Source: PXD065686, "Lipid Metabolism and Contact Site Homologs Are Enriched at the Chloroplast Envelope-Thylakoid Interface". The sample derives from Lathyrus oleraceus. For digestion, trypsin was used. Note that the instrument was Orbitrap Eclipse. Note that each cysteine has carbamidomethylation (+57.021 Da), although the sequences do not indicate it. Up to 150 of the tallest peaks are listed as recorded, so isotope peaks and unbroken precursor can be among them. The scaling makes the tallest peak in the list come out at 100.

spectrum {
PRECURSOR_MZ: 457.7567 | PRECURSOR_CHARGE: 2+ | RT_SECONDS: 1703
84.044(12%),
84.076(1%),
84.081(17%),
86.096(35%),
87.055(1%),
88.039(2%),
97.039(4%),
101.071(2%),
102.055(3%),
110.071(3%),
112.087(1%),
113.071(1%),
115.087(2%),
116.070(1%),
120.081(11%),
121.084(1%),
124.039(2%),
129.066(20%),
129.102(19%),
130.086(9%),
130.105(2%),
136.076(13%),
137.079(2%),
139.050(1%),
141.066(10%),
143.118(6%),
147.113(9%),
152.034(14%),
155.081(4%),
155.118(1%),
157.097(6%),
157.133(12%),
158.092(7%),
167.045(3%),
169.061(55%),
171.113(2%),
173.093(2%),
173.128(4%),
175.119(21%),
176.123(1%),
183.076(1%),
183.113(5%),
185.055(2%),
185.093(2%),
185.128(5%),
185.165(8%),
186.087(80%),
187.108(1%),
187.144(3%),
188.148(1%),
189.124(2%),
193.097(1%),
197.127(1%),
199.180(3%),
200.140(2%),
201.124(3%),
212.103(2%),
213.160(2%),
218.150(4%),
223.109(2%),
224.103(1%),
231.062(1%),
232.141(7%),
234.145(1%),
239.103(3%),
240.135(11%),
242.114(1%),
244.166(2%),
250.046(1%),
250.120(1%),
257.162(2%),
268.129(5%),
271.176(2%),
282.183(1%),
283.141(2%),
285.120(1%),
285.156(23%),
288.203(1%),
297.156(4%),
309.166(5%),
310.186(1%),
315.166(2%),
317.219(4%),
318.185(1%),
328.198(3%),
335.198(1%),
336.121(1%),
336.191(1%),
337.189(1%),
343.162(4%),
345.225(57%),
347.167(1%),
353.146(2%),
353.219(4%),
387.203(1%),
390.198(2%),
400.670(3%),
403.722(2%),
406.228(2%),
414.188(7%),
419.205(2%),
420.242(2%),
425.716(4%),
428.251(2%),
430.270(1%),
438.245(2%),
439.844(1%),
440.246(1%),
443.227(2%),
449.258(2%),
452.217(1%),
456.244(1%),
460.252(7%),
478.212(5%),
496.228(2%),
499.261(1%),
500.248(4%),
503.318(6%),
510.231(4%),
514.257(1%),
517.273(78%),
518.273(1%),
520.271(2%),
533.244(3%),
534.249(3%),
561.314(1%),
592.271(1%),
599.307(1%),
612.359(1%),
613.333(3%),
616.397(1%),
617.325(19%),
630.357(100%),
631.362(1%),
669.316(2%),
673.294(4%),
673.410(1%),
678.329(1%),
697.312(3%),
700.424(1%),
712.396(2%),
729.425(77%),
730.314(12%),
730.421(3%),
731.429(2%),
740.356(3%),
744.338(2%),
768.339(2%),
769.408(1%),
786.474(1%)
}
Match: GQVLGDGIR, probability 99%
PTMs: none | Mass error: +0.8 ppm | Backbone bonds with an ion: 7 of 8 | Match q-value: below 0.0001 | Precursor neutral mass: 913.499 Da
Assignments: 175.119 (y1) | 288.203 (y2) | 345.225 (y3) | 460.252 (y4) | 517.273 (y5) | 630.357 (y6) | 729.425 (y7) | 186.087 (b2) | 285.156 (b3) | 271.176 (y2-NH3) | 328.198 (y3-NH3) | 443.227 (y4-NH3) | 499.261 (y5-H2O) | 500.248 (y5-NH3) | 613.333 (y6-NH3) | 712.396 (y7-NH3) | 420.242 (y8-H2O²⁺) | 169.061 (b2-NH3) | 268.129 (b3-NH3) | 158.092 (a2) | 257.162 (a3) | 143.118 (int(LG-CO)) | 171.113 (int(LG)) | 185.165 (int(VL-CO)) | 213.160 (int(VL)) | 343.162 (int(LGDG)) | 84.044 (immonium Q-NH3) | 86.096 (immonium L/I) | 88.039 (immonium D) | 101.071 (immonium Q) | 112.087 (immonium R-NH3) | 176.123 (y1+i) | 518.273 (y5+i) | 631.362 (y6+i) | 730.421 (y7+i) | 731.429 (y7+2i)